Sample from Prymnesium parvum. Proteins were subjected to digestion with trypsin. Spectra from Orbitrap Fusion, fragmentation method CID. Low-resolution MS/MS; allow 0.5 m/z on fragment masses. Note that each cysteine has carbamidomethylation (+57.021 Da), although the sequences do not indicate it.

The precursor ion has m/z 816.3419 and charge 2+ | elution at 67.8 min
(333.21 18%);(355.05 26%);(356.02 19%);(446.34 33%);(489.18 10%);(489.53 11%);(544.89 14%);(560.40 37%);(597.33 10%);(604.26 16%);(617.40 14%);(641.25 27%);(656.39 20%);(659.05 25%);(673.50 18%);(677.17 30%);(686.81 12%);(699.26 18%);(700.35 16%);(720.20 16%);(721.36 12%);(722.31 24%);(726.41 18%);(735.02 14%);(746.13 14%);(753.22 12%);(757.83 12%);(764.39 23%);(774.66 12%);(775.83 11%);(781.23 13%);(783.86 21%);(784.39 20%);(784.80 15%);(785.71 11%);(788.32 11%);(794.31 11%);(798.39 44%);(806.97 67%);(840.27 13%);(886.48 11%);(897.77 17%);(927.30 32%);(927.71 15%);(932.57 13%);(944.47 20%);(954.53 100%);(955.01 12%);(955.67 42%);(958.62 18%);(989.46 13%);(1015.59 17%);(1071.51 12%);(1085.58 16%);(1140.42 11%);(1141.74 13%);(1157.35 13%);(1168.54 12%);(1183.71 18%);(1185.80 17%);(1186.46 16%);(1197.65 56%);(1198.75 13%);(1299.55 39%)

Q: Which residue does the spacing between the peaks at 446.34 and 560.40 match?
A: The gap is 114.06, which matches asparagine (N), residue mass 114.04.

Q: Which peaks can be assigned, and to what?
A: y3 = 333.21; y4 = 446.34; y5 = 560.40; y6 = 617.40; y12(2+) = 722.31; y7 = 764.39; parent-H2O(2+) = 806.97; y8 = 927.30; b10-H2O = 1168.54; b10 = 1186.46; b11 = 1299.55

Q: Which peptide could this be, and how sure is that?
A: GMQDCLYM[Oxidation]GNIDAK
Posterior probability: 0.99
Other contenders: n/a

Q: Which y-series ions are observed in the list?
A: y3, y4, y5, y6, y7, y8 and y12.

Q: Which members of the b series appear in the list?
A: b10 and b11.

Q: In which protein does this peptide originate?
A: GDP-mannose 4,6-dehydratase (AB1Y20_007264, A0AB34IUS4), residues 228 to 241.